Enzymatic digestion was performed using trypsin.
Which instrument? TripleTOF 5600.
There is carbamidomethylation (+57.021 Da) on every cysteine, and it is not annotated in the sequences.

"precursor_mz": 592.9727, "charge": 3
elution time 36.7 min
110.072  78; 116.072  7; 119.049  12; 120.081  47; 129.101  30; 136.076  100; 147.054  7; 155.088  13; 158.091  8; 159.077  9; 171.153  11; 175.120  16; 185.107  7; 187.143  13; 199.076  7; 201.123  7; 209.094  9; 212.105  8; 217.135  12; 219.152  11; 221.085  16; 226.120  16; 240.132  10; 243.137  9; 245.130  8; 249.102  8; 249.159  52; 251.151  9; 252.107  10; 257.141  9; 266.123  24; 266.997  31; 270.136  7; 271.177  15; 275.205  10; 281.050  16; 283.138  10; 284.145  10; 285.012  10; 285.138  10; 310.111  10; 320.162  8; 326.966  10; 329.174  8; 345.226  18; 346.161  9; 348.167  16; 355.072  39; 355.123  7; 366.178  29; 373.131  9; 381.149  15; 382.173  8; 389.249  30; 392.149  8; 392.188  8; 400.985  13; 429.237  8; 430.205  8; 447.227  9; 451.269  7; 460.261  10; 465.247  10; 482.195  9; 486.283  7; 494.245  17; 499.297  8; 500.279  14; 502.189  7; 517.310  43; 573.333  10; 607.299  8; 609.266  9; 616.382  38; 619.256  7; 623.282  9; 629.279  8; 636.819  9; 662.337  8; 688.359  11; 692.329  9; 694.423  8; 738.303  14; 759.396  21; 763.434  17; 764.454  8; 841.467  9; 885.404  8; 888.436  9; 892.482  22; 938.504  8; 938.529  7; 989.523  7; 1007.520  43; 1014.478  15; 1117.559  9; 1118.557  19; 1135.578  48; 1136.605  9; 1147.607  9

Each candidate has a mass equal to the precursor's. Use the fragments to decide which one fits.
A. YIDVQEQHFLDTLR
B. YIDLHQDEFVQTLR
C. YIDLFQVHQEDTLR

The answer is B. In terms of matched b and y ions, the counts are 3 for A, 11 for B and 4 for C.

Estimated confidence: probable
What each peak is:
| m/z | ion |
|---|---|
| 136.076 | Y immonium |
| 110.072 | H immonium |
| 249.159 | a2 |
| 1135.578 | y9 |
| 120.081 | F immonium |
| 1007.520 | y8 |
| 517.310 | y4 |
| 616.382 | y5 |
| 389.249 | y3 |
| 366.178 | internal-DLH |
| 266.123 | internal-HQ |
| 892.482 | y7 |
| 1118.557 | y9-NH3 |
| 763.434 | y6 |
| 175.120 | y1 |
| 381.149 | internal-HQD |
| 271.177 | y2-NH3 |
| 500.279 | y4-NH3 |
| 251.151 | internal-LH |
| 1117.559 | y9-H2O |
| 636.819 | y10^2 |
| 499.297 | y4-H2O |
| 885.404 | b7 |
| 158.091 | y1-NH3 |
| 392.188 | b3 |
| 989.523 | y8-H2O |